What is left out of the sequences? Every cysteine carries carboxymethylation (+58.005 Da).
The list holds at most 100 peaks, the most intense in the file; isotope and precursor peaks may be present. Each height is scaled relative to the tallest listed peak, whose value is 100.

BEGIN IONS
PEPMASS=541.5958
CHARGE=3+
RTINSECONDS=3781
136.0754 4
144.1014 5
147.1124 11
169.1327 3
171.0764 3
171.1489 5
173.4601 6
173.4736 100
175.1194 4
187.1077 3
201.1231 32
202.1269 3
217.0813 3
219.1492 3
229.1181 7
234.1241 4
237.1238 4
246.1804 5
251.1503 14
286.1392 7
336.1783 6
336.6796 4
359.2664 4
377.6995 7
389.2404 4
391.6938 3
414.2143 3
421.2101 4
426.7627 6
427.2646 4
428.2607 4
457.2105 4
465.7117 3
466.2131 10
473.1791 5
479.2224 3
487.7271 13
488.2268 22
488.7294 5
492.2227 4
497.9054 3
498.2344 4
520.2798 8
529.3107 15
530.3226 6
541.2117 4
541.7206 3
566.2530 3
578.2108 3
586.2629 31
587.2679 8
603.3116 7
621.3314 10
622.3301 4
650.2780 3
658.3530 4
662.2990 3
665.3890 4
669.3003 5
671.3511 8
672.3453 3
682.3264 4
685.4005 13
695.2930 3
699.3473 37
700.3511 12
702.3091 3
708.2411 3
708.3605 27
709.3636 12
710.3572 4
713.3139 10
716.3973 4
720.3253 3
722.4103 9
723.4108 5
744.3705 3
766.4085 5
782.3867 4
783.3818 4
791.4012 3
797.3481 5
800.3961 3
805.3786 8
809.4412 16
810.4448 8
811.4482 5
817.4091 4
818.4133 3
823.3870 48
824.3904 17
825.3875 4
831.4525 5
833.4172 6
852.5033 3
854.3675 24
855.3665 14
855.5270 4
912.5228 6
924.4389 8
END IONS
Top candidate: LHYGDLTDSTCLVK (confidence 99%)
Chemical formula: C70H111N17O25S; Precursor mass error: -0.1 ppm; Matched intensity: 37%; Measured neutral mass: 1621.766 Da; Order not shown by the fragments: L1-H2, G4-D5
Annotated peaks:
823.3870  y7
699.3473  b6
586.2629  b5
708.3605  y6
824.3904  y7 M+1
251.1503  b2
700.3511  b6 M+1
709.3636  y6 M+1
147.1124  y1
621.3314  y5
671.3511  a6
520.2798  y4
587.2679  b5 M+1
924.4389  y8
805.3786  y7-18
286.1392  int. GDL
603.3116  y5-18
246.1804  y2
473.1791  int. HYGD
136.0754  imm(Y)
825.3875  y7 M+2
782.3867  b7-18
622.3301  y5 M+1
359.2664  y3
800.3961  b7
391.6938  b7-18^2
414.2143  b3

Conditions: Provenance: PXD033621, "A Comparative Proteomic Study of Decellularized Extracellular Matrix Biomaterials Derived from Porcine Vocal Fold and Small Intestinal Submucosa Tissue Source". Sample origin: Sus scrofa. Sample details: material: vocal fold; treatment: native (not decellularized). Digestion enzyme: trypsin. Instrument = Orbitrap Fusion.